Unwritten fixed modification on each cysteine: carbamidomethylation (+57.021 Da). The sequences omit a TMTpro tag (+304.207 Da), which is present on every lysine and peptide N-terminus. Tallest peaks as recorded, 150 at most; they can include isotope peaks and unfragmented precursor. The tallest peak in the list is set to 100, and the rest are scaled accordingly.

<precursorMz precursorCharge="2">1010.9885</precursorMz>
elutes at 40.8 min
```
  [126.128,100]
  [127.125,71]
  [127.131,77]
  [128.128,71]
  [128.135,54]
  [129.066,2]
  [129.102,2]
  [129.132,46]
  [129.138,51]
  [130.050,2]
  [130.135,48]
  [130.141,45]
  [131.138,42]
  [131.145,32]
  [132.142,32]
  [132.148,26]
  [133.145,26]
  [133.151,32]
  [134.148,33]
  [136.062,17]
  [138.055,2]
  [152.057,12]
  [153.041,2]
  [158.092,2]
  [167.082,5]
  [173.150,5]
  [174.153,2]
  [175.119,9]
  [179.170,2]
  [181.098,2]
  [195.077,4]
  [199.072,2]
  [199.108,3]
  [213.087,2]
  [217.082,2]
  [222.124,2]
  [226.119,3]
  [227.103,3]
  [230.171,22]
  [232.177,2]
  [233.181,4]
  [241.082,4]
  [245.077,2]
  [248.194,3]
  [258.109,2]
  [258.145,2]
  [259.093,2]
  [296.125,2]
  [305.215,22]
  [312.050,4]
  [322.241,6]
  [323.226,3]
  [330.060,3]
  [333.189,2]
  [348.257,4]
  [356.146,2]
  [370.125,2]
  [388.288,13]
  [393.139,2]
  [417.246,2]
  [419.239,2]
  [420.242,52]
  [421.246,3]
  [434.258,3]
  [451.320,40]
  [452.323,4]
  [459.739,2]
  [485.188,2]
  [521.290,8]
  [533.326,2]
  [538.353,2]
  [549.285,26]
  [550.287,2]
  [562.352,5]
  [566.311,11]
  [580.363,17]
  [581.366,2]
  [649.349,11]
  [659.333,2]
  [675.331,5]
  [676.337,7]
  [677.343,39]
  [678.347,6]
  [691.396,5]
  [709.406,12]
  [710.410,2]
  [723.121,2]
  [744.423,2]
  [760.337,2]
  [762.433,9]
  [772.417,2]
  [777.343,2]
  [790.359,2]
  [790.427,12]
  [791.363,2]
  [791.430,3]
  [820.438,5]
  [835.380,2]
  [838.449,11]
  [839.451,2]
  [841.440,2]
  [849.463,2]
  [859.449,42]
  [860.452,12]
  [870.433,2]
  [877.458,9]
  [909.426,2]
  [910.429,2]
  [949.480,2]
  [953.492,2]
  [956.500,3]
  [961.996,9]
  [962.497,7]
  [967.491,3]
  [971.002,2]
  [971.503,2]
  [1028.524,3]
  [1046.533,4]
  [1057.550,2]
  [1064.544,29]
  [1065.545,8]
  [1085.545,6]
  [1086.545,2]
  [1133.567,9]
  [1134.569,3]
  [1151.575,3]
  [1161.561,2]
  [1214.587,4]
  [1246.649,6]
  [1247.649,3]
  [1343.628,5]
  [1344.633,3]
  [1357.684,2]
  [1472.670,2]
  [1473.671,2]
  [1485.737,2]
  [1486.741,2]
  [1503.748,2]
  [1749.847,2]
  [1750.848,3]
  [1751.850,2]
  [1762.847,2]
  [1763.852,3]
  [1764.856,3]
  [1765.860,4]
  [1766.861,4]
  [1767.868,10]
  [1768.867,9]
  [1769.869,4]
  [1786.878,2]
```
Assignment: DEQLS[+79.9663]PEEEEK (near certain)
Mods: phosphorylation on S5
Chemical formula: C70[13C]14H136N15[15N]4O35P
Precursor error: +4.4 ppm
Backbone bonds with an ion: 10 of 10
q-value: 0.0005
Taxon: Mus musculus
Measured neutral mass: 2019.962 Da
Residues whose order the peaks leave open: none
Fragment assignments: 126.128 tag reporter | 127.125 tag reporter | 127.131 tag reporter | 128.128 tag reporter | 128.135 tag reporter | 129.132 tag reporter | 129.138 tag reporter | 130.135 tag reporter | 130.141 tag reporter | 131.138 tag reporter | 131.145 tag reporter | 132.142 tag reporter | 132.148 tag reporter | 133.145 tag reporter | 133.151 tag reporter | 134.148 tag reporter | 199.108 internal-PE-28 | 227.103 internal-PE | 241.082 internal-EE-18 | 258.109 internal-EQ | 259.093 internal-EE | 305.215 cleaved tag | 356.146 internal-PEE | 420.242 b(1) | 421.246 b(1) M+1 | 451.320 y(1) | 452.323 y(1) M+1 | 485.188 internal-PEEE | 521.290 a(2) | 549.285 b(2) | 550.287 b(2) M+1 | 562.352 y(2)-18 | 580.363 y(2) | 581.366 y(2) M+1 | 649.349 a(3) | 659.333 b(3)-18 | 677.343 b(3) | 678.347 b(3) M+1 | 691.396 y(3)-18 | 709.406 y(3) | 710.410 y(3) M+1 | 762.433 a(4) | 772.417 b(4)-18 | 790.427 b(4) | 791.430 b(4) M+1 | 820.438 y(4)-18 | 838.449 y(4) | 839.451 y(4) M+1 | 859.449 b(5)-98 | 860.452 b(5)-98 M+1 | 949.480 y(5)-18 | 956.500 b(6)-98 | 961.996 precursor-98^2 | 962.497 precursor-98^2 M+1 | 967.491 y(5) | 1046.533 y(6)-18 | 1064.544 y(6) | 1065.545 y(6) M+1 | 1085.545 b(7)-98 | 1086.545 b(7)-98 M+1 | 1133.567 y(7)-98 | 1134.569 y(7)-98 M+1 | 1214.587 b(8)-98 | 1246.649 y(8)-98 | 1247.649 y(8)-98 M+1 | 1343.628 b(9)-98 | 1344.633 b(9)-98 M+1 | 1503.748 y(10)-98

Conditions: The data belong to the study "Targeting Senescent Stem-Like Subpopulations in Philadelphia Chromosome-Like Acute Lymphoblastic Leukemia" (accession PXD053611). The specimen is from Mus musculus. The sample: run type: fraction series; material: leukemia cells from xenograft; health: CRLF2-rearranged Ph-like B-cell acute lymphoblastic leukemia; treatment: ruxolitinib in vivo; extract: TiO2 phosphopeptide enrichment; mixed channels: ruxolitinib 0, 3, 7, 28, 56 days in two xenograft models; fraction: 4. Digested with trypsin. Fragmentation by HCD; spectra measured on Q Exactive HF.